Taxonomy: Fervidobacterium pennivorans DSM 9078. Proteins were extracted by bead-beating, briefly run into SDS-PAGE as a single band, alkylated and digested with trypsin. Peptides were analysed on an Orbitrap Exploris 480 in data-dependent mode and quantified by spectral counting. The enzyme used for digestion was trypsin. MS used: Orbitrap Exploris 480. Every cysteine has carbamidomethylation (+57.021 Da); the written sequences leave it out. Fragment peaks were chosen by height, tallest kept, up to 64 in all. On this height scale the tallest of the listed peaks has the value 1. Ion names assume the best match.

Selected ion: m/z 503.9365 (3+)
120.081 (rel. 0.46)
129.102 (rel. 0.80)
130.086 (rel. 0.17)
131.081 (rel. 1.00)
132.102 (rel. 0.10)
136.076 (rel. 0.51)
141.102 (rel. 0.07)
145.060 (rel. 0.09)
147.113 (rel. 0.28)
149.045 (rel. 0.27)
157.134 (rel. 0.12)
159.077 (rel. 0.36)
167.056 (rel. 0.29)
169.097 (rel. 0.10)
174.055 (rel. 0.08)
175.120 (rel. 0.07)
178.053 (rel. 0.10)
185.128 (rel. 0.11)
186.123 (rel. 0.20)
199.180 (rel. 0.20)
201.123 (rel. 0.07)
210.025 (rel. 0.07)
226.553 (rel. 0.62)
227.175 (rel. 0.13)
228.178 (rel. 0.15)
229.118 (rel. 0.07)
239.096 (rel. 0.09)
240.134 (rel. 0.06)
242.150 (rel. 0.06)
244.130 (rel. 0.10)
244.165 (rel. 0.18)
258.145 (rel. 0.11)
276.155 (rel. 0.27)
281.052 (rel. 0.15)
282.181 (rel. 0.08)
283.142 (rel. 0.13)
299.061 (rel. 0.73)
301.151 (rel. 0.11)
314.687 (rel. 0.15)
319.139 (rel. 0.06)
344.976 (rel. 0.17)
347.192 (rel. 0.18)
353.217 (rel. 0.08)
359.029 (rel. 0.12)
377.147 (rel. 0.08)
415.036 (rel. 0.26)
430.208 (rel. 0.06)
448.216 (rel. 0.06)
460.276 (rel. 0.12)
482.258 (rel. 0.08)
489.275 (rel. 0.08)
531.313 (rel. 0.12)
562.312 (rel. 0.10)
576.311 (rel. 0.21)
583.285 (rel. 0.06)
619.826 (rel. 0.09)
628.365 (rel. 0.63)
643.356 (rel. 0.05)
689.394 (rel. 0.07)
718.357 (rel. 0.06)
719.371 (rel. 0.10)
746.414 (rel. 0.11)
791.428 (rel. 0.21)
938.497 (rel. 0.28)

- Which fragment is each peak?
  120.08 imm(F), 129.10 y1-H2O, 130.09 y1-NH3, 131.08 a2, 136.08 imm(Y), 141.10 internal PA-CO, 147.11 y1, 157.13 internal AI-CO, 159.08 b2, 169.10 internal PA, 185.13 internal AI, 186.12 internal GK, 201.12 internal ID-CO, 229.12 internal ID, 244.17 a3, 258.15 y2-H2O, 276.16 y2, 282.18 internal PAL, 301.15 internal DGK, 314.69 y6++, 347.19 y3, 353.22 internal PALA, 448.22 internal DGKF, 460.28 y4, 482.26 internal PALAE, 531.31 y5, 562.31 y10++, 619.83 y11++, 628.37 y6, 719.37 b7, 791.43 y7, 938.50 y8

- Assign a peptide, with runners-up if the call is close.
  SAIDGKFYPALAEK
Estimated probability: 99%
Other candidates: none

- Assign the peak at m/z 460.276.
  m/z 460.276: y4, the last 4 residues (LAEK), charge 1+.

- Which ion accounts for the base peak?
  The peak at m/z 131.081 is assigned to a2, which represents the first 2 residues (SA), charge 1+, minus CO.

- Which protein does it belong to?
  ABC-type dipeptide transport system, periplasmic component (Ferpe_1837, H9UEE5), residues 73 to 86.